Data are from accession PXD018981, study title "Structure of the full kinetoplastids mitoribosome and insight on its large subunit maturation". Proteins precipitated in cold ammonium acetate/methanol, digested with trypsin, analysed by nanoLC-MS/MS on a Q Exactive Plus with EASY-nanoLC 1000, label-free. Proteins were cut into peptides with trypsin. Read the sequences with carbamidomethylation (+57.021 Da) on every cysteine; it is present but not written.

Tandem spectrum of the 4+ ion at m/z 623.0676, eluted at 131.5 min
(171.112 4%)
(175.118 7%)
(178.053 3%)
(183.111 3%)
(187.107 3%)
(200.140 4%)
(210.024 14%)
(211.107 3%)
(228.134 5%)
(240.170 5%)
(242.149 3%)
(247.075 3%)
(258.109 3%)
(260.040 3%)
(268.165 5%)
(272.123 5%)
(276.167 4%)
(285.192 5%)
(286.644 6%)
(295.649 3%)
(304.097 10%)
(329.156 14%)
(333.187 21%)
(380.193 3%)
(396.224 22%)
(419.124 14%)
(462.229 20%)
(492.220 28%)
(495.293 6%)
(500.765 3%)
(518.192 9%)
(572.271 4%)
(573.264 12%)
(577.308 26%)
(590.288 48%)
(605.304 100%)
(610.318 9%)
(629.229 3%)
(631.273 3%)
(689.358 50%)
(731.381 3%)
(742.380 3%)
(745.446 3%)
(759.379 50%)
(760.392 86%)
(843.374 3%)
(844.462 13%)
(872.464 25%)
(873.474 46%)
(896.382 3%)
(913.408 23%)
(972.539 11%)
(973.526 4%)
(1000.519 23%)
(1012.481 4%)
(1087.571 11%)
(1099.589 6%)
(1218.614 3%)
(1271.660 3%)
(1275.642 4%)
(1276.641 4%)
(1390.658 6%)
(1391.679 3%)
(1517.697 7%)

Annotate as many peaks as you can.
ion	m/z
int. GL	171.112
y1+	175.118
int. QV-CO	200.140
int. QV	228.134
int. LQ	242.149
int. MD	247.075
int. QE	258.109
int. IPG	268.165
int. VDG	272.123
y2+	276.167
y5-H2O++	286.644
y5++	295.649
int. DGM	304.097
b3+	329.156
y3+	333.187
b7++	380.193
int. PGLQ	396.224
int. DGMD	419.124
y4+	462.229
b4+	492.220
int. PGLQV	495.293
b9++	500.765
y5-H2O+	572.271
y5-NH3+	573.264
a5+	577.308
y5+	590.288
b5+	605.304
int. PGLQVD	610.318
y6+	689.358
a7+	731.381
y7-H2O+	742.380
b7+	759.379
y7+	760.392
a8+	844.462
b8+	872.464
y8+	873.474
y9+	972.539
b9+	1000.519
y10+	1087.571
b10+	1099.589
y11+	1218.614
y12+	1275.642
y12+ 13C	1276.641
y13+	1390.658
b14+	1517.697

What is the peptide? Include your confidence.
#1 RGDYIPGLQVDGMDVLAVQEGTR: 0.99

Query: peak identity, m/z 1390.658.
The ion y13+ gives the peak at m/z 1390.658; it corresponds to the last 13 residues (DGMDVLAVQEGTR), charge 1+.

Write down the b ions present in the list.
b3, b4, b5, b7, b8, b9, b10 and b14.